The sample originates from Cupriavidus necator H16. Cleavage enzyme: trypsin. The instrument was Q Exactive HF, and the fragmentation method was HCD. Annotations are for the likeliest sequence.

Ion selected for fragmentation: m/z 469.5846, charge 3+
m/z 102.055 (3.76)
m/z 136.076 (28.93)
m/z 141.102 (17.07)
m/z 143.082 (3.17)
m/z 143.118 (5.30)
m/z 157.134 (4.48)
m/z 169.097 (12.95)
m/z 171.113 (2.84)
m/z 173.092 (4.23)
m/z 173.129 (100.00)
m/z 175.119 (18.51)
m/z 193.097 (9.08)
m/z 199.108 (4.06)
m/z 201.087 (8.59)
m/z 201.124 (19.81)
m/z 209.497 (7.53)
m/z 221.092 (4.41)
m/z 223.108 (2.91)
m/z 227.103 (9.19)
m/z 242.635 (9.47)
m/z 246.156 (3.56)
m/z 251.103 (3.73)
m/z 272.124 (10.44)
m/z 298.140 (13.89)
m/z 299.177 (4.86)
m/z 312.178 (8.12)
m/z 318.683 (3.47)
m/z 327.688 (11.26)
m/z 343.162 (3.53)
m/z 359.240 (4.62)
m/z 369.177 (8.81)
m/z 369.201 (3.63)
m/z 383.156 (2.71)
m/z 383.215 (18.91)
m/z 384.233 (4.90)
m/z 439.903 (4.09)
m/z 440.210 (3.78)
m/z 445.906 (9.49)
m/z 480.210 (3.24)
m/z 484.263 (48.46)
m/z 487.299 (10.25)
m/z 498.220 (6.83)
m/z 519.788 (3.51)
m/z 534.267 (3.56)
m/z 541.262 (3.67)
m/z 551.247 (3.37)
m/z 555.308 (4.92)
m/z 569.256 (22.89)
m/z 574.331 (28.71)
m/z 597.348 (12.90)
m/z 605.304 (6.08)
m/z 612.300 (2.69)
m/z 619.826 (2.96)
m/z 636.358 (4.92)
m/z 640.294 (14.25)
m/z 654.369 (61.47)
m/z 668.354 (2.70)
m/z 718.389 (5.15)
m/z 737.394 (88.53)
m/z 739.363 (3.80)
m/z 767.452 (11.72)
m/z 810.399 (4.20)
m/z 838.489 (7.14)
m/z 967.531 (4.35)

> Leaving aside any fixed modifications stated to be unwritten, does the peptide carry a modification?
No modification to report.

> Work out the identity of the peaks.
{"y(1)": 175.12, "y(2)": 312.18, "y(3)": 383.22, "y(4)": 484.26, "y(4) 2+": 242.64, "y(5)": 597.35, "y(5) 2+": 299.18, "y(6)": 654.37, "y(6) 2+": 327.69, "y(7)": 767.45, "y(7) 2+": 384.23, "y(8)": 838.49, "y(9)": 967.53, "y(10) 2+": 519.79, "y(11) 2+": 555.31, "y(12) 2+": 619.83, "y(13) 2+": 668.35, "y(13) 3+": 445.91, "b(2)": 169.10, "b(3)": 298.14, "b(4)": 369.18, "b(5)": 440.21, "b(6)": 569.26, "b(7)": 640.29, "b(9)": 810.40, "y(6)-H2O": 636.36, "y(6)-H2O 2+": 318.68, "b(6)-H2O": 551.25, "a(2)": 141.10, "a(6)": 541.26, "a(7)": 612.30, "internal AA": 143.08, "internal LG-CO": 143.12, "internal LG": 171.11, "internal TA": 173.09, "internal PE-CO": 199.11, "internal EA": 201.09, "internal PE": 227.10, "internal EAA": 272.12, "internal AAEA": 343.16, "internal PEAAE": 498.22, "immonium E": 102.06}

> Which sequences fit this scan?
1. APEAAEALGLTAHR (0.99)
Probable second peptide in the scan: SIYSQLAR (2+, m/z 469.26): b(2) 201.12, y(2) 246.16, y(3) 359.24, y(4) 487.30, y(5) 574.33, y(6) 737.39